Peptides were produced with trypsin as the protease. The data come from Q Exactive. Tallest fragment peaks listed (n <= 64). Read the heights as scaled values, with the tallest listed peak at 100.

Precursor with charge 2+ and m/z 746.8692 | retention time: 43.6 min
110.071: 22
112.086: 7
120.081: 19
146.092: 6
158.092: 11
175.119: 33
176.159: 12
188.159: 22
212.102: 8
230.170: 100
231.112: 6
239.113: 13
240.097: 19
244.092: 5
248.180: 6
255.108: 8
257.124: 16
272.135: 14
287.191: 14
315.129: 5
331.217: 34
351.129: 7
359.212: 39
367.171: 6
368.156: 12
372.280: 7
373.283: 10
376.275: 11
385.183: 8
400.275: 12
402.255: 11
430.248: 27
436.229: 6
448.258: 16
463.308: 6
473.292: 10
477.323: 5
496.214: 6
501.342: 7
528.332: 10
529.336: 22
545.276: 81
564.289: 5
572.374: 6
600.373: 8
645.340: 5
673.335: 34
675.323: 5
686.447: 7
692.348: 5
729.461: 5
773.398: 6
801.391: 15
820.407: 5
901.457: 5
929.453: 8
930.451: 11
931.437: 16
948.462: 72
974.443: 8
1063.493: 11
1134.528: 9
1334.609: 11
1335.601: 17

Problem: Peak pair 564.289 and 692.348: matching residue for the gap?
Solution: The step is 128.059; glutamine (Q) has residue mass 128.059 and matches it.

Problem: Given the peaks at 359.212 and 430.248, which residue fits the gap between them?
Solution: The match is alanine (A): gap 71.036, residue mass 71.037.

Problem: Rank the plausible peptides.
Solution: [TMT6plex]-EAN[Deamidated]QQQQFNR
Estimated probability: 99%
Next best: none

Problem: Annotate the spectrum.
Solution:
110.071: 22 ?
112.086: 7 Imm-R-NH3
120.081: 19 Imm-F
146.092: 6 ?
158.092: 11 y1-NH3
175.119: 33 y1
176.159: 12 ?
188.159: 22 ?
212.102: 8 ?
230.170: 100 tag ion
231.112: 6 ?
239.113: 13 ?
240.097: 19 ?
244.092: 5 N[Deamidated]Q internal
248.180: 6 ?
255.108: 8 ?
257.124: 16 QQ internal
272.135: 14 y2-NH3
287.191: 14 ?
315.129: 5 AN[Deamidated]Q internal
331.217: 34 a1
351.129: 7 ?
359.212: 39 b1
367.171: 6 ?
368.156: 12 ?
372.280: 7 ?
373.283: 10 ?
376.275: 11 ?
385.183: 8 QQQ internal
400.275: 12 ?
402.255: 11 a2
430.248: 27 b2
436.229: 6 y3
448.258: 16 ?
463.308: 6 ?
473.292: 10 ?
477.323: 5 ?
496.214: 6 ?
501.342: 7 ?
528.332: 10 ?
529.336: 22 ?
545.276: 81 b3
564.289: 5 y4
572.374: 6 ?
600.373: 8 ?
645.340: 5 a4
673.335: 34 b4
675.323: 5 y5-NH3
686.447: 7 ?
692.348: 5 y5
729.461: 5 ?
773.398: 6 a5
801.391: 15 b5
820.407: 5 y6
901.457: 5 a6
929.453: 8 b6
930.451: 11 ?
931.437: 16 y7-NH3
948.462: 72 y7
974.443: 8 ?
1063.493: 11 y8
1134.528: 9 y9
1334.609: 11 ?
1335.601: 17 ?

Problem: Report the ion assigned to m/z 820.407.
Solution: The peak at m/z 820.407 is the ion y6, which here means the last 6 residues (QQQFNR), charge 1+.

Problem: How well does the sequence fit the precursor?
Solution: Using the theoretical m/z of 746.8707, one obtains an error of -2.1 ppm.

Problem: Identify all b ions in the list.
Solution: b1, b2, b3, b4, b5 and b6.

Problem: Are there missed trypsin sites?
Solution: There are none.